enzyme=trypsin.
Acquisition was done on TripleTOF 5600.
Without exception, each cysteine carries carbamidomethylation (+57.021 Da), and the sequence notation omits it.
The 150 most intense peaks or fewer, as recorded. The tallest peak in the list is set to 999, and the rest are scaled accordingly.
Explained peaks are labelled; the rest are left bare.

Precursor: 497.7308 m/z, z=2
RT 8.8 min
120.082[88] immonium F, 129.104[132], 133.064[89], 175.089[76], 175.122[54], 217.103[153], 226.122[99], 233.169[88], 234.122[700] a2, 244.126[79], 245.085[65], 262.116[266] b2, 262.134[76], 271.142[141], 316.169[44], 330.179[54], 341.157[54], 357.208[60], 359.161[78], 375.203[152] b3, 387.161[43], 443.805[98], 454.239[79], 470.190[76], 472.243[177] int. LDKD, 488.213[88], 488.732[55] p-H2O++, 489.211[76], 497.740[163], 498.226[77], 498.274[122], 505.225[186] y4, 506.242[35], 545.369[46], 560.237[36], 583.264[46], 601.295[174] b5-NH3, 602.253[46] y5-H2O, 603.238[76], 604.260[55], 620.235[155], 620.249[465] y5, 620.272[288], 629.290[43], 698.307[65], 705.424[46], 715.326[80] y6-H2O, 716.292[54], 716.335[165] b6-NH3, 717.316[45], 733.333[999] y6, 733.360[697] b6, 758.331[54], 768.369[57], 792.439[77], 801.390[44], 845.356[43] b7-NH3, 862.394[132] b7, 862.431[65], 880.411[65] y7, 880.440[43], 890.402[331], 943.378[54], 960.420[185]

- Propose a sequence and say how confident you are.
  NFLDKDEN, confident, 99%